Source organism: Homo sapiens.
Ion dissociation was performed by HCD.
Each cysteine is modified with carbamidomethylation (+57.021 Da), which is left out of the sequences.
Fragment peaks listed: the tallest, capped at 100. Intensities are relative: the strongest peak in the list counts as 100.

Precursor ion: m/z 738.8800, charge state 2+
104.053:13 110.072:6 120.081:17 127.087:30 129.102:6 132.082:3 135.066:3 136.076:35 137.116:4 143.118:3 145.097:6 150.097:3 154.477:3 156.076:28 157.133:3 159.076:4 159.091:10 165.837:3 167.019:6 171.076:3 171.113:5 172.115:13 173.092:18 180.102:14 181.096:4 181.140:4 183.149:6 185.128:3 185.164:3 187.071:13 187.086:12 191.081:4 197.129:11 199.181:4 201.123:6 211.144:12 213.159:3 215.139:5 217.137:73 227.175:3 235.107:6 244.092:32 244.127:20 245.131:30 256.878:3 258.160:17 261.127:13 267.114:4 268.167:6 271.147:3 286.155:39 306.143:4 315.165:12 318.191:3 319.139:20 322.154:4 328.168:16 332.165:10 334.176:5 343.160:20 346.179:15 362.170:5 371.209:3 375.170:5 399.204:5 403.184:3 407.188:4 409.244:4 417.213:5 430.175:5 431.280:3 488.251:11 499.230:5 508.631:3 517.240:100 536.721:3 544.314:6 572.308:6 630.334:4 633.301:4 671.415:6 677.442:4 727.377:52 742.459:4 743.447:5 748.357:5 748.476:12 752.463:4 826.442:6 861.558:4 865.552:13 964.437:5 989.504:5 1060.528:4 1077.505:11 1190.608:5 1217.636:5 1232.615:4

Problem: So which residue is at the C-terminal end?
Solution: It is histidine (H).

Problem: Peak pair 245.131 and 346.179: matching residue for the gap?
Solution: It works out to 101.048, which fits threonine (T) (residue mass 101.048).

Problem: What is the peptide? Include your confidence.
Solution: MITAAYVPLPTYH (confidence 99%)

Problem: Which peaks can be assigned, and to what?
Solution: imm. M (104.053), imm. H (110.072), imm. Y (136.076), internal TA-CO (145.097), y1 (156.076), internal TA (173.092), internal PL-CO (183.149), internal VP (197.129), internal PL (211.144), internal IT (215.139), a2 (217.137), internal AY (235.107), internal TAA (244.127), b2 (245.131), internal AAY (306.143), y2 (319.139), b3-H2O (328.168), internal AYV (334.176), b3 (346.179), internal PTY (362.170), b4-H2O (399.204), internal PLPT (409.244), b4 (417.213), b5 (488.251), y4-H2O (499.230), y4 (517.240), internal PLPTY (572.308), b6-H2O (633.301), y6 (727.377), y7 (826.442), y8 (989.504), y9 (1060.528), y11 (1232.615)

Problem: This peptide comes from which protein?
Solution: RNA-binding protein 39 (RBM39, Q14498), residues 500 to 512.

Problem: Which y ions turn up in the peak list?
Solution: y1, y2, y4, y6, y7, y8, y9 and y11.

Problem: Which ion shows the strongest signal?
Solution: The ion y4 accounts for m/z 517.240: the last 4 residues (PTYH), charge 1+.